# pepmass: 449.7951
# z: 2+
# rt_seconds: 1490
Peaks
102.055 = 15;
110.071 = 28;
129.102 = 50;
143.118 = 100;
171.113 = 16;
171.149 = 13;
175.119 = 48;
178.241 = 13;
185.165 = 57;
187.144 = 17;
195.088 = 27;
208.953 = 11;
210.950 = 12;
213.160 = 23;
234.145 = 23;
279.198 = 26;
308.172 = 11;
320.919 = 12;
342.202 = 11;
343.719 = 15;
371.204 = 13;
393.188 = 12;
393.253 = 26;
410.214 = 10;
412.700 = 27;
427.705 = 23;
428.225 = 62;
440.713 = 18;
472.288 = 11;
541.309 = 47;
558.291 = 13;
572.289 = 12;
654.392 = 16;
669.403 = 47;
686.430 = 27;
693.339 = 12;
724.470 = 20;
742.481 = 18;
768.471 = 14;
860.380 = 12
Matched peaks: 185.165 (a2) | 175.119 (y1) | 669.403 (y5-NH3) | 686.430 (y5) | 393.253 (y6^2+) | 279.198 (y4^2+) | 213.160 (b2) | 724.470 (b6) | 343.719 (y5^2+) | 102.055 (Imm-E) | 768.471 (y6-NH3) | 342.202 (b3)
Interpretation: LVELLRR [90%]
Chemical formula: C40H75N13O10 | Calculated mass: 897.5760 Da | Explained intensity: 34% | Protein match: Lon protease homolog, mitochondrial (LONP1, P36776) | Position in protein: 149-155 | Organism: Homo sapiens | Neutral mass: 897.576 Da | Stretches of unproven order: L4-R6

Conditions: Sample from Homo sapiens. Recorded for this sample: material: post mortem brain cortex. The peptides come from proteins digested with trypsin. MS/MS on Orbitrap Fusion Lumos, fragmentation by HCD.